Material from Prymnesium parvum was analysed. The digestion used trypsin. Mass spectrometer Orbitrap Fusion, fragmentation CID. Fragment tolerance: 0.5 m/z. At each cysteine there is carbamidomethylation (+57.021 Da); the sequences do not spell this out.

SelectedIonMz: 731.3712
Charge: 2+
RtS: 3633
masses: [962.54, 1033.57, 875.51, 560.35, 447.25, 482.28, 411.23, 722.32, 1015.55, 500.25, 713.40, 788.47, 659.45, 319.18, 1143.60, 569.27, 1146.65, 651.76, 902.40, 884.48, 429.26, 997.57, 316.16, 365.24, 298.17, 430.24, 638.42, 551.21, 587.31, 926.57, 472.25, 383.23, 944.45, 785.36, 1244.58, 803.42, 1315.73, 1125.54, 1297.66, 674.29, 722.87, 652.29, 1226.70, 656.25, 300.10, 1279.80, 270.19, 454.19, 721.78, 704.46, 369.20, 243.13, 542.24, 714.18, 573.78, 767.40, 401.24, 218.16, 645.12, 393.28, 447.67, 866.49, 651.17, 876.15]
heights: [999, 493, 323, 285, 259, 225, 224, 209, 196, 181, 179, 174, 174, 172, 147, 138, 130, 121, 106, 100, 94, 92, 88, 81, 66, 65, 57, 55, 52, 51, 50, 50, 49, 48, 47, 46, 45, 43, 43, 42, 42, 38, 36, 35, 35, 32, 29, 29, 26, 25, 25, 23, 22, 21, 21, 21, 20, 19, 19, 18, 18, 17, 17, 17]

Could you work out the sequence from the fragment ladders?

Precursor neutral mass is 1460.728 Da (m/z 731.3712, charge state 2+).

Start at 19.018 (water plus a proton) and follow the y series from the C-terminus:
y2 218.16: +199.14 = a gap that may be A + K/Q (this step gives no order)
y3 319.18: +101.02 = T
y4 447.25: +128.07 = K/Q
y5 560.35: +113.10 = L/I
y6 659.45: +99.10 = V
y7 788.47: +129.02 = E
y8 875.51: +87.04 = S
y9 962.54: +87.03 = S
y10 1033.57: +71.03 = A
y11 1146.65: +113.08 = L/I
From the last y ion to the whole peptide (MH+): 315.09 = a gap that may be E + W (this step gives no order)

The b ions, taken from the N-terminus, build up from a proton (1.007):
b? 316.16: +315.15 = a gap that may be E + W (this step gives no order)
b? 429.26: +113.10 = L/I
b? 500.25: +70.99 = A
b? 587.31: +87.06 = S
b? 674.29: +86.98 = S
b? 803.42: +129.13 = E
b? 902.40: +98.98 = V
b? 1015.55: +113.15 = L/I
b? 1143.60: +128.05 = K/Q
b? 1244.58: +100.98 = T
From the last b ion up to MH+ less water: 199.14 = a gap that may be A + K/Q (this step gives no order)

Reading, N- to C-terminus: (315.15 Da)LASSEVL(K/Q)T(199.14 Da) (unresolved stretches are given as masses). L stands for leucine or isoleucine, which have the same mass.

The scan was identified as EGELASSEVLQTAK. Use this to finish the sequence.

Gap 315.15 -> EGE (315.107)
Gap 199.14 -> AK (199.132)
Peptide mass: 1460.736 Da (calculated).

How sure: 99%
What each peak is:
- y2, 218.16
- y3, 319.18
- y4, 447.25
- y5, 560.35
- y6, 659.45
- y7, 788.47
- y8, 875.51
- y9, 962.54
- y10, 1033.57
- y11, 1146.65
- y11^2, 573.78
- y12^2, 638.42
- b3, 316.16
- b4, 429.26
- b5, 500.25
- b6, 587.31
- b7, 674.29
- b8, 803.42
- b9, 902.40
- b10, 1015.55
- b11, 1143.60
- b12, 1244.58
- y9-H2O, 944.45
- b3-H2O, 298.17
- b4-H2O, 411.23
- b5-H2O, 482.28
- b6-H2O, 569.27
- b7-H2O, 656.25
- b8-H2O, 785.36
- b9-H2O, 884.48
- b10-H2O, 997.57
- b11-H2O, 1125.54
- b12-H2O, 1226.70
- b13-H2O, 1297.66
- a4, 401.24
- a5, 472.25
- p-H2O^2, 722.32